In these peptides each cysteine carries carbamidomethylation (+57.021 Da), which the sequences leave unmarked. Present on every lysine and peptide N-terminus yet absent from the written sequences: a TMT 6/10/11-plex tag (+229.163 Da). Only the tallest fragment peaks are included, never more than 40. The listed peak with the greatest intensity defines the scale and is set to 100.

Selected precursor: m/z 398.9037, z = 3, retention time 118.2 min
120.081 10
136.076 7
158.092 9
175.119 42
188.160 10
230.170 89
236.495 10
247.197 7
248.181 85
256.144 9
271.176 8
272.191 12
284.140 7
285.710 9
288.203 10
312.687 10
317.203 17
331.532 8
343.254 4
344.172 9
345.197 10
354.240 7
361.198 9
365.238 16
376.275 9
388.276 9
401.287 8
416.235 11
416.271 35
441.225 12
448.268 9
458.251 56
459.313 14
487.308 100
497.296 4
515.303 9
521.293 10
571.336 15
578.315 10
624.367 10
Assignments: y1-NH3 158.09 | y1 175.12 | whole tag 230.17 | internal PW-CO 256.14 | internal PW 284.14 | b4^2+ 312.69 | b1 317.20 | y2-NH3 344.17 | y2 361.20 | a2 388.28 | b2 416.27 | y3-NH3 441.23 | y3 458.25 | a3 459.31 | b3 487.31 | y4 571.34 | b4 624.37
Interpretation: SVAHLPWR, 99%
Modified residues: only the fixed ones | Calculated mass: 1193.6872 Da | Error: +1.7 ppm | Intensity explained: 61% | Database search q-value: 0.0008 | Source protein: Putative lipid scramblase CLPTM1 (CLPTM1, O96005) | Protein positions: 535-542 | Protein's organism: Homo sapiens | Observed mass: 1193.689 Da

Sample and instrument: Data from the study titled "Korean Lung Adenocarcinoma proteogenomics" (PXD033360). The sample originates from Homo sapiens. Recorded for this sample: material: lung tissue; clinical group: never-smoker lung adenocarcinoma without EGFR or ALK alteration; extract: tryptic peptides, high-pH reversed-phase fraction, global proteome; fraction: 13. enzyme=trypsin. Setup: Q Exactive, HCD.